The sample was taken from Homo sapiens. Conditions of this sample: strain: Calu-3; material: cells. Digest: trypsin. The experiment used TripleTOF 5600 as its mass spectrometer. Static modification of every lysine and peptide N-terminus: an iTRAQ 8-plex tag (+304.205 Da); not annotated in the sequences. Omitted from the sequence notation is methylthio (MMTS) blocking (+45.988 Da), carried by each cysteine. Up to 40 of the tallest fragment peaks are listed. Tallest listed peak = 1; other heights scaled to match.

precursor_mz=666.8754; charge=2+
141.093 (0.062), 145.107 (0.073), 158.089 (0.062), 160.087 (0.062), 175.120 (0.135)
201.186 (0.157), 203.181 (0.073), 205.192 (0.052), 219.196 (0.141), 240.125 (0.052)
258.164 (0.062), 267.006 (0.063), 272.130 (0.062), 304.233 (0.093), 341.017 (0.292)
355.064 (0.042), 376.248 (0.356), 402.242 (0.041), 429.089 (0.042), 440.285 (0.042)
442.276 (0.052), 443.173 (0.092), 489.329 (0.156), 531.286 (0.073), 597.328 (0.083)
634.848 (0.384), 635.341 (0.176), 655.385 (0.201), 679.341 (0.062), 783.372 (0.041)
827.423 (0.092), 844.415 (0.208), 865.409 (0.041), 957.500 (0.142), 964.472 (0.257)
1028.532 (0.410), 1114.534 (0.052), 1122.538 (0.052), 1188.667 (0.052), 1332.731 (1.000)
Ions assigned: 175.120 y_1 +R; 402.242 y_3 +LN; 531.286 y_4 +E; 844.415 y_7 +PSE; 957.500 y_8 +L; 376.248 b_1 +A; 489.329 b_2 +L; 272.130 y_2-NH3; 1332.731 parent; 443.173 int(PSEE)
Possible peptides:
  ALPSEELNR (0.99)
Mods: only the fixed ones; Elemental formula: C50[13C]7H97N16[15N]O19; Share of listed intensity explained: 41%; From protein: Eukaryotic translation initiation factor 4 gamma 1 (EIF4G1, Q04637); Precursor neutral mass: 1331.736 Da